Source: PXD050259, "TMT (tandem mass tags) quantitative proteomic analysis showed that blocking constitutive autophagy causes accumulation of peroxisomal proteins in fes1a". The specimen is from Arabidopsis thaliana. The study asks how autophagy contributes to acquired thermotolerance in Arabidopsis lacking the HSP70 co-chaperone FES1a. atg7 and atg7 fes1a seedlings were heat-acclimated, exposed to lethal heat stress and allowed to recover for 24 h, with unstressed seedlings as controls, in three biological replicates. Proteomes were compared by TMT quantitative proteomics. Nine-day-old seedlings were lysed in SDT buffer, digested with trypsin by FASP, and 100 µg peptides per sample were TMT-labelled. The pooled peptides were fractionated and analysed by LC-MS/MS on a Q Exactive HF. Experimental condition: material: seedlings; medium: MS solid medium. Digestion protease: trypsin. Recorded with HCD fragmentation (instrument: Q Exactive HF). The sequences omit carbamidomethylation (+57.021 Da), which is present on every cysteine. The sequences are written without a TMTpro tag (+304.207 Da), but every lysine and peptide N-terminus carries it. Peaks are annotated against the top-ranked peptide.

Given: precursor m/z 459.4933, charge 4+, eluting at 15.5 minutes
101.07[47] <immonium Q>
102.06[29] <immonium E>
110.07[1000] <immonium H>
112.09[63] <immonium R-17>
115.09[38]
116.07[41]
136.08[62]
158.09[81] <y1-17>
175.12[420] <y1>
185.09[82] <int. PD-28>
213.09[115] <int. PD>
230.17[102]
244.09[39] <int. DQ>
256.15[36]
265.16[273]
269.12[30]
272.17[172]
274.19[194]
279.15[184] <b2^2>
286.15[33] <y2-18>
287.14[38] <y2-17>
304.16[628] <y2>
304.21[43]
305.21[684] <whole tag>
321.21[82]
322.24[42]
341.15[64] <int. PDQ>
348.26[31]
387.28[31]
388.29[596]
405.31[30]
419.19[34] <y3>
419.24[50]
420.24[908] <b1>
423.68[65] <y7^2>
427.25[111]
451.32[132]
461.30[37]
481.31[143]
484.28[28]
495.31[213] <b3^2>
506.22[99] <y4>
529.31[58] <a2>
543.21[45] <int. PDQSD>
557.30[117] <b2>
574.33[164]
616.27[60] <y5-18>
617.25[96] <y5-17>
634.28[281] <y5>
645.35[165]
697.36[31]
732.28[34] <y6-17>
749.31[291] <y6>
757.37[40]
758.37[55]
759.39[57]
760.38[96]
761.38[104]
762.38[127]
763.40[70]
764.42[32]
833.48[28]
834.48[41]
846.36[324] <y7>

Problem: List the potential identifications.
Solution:
1. DHKPDQSDER: 99%